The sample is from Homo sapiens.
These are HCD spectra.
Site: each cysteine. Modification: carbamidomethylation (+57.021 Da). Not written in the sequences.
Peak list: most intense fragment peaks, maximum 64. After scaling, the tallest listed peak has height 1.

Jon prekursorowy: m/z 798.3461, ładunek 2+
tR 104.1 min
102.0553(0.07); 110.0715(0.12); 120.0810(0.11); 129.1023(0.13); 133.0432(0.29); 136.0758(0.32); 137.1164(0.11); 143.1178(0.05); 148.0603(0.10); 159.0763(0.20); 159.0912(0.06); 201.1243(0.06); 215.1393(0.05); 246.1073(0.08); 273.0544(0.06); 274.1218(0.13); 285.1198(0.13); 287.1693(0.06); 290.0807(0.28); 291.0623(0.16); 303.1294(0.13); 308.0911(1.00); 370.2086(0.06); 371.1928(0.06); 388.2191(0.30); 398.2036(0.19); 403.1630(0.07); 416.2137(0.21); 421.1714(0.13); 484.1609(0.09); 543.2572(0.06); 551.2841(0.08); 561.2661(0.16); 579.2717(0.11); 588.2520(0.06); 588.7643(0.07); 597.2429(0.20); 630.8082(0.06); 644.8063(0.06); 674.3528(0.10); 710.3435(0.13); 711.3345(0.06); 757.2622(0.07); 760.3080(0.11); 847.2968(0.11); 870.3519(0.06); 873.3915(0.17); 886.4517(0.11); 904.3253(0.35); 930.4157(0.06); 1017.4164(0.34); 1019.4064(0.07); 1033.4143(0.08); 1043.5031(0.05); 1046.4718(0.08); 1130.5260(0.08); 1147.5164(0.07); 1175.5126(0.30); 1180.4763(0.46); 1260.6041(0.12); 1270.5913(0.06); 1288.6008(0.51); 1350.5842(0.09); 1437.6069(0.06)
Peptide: TGSGLYLGHCELCE (almost certain, 99%)
PTMs: only the fixed ones
Explained intensity: 76%
From protein: Basement membrane-specific heparan sulfate proteoglycan core protein (HSPG2, P98160)
Position in protein: 1551-1564
Taxon: Homo sapiens
Neutral mass: 1594.678 Da
Stretches of unproven order: T1-G2
Peak assignments:
308.09: y(2)
1288.60: b(12)
1180.48: y(9)
904.33: y(7)
1017.42: y(8)
136.08: Y immonium
1175.51: b(11)
388.22: a(5)
133.04: C(cam) immonium
290.08: y(2)-H2O
416.21: b(5)
159.08: b(2)
398.20: b(5)-H2O
561.27: b(6)-H2O
303.13: b(4)
421.17: y(3)
274.12: internal LC
285.12: b(4)-H2O
1260.60: a(12)
110.07: H immonium
886.45: b(9)
579.27: b(6)
847.30: y(6)
148.06: y(1)
674.35: b(7)-H2O
1350.58: y(11)
484.16: internal GHCE
551.28: a(6)
1046.47: b(10)
246.11: b(3)
403.16: y(3)-H2O
102.06: E immonium
1147.52: a(11)
644.81: b(12)++
1437.61: y(12)
588.25: b(11)++
1270.59: b(12)-H2O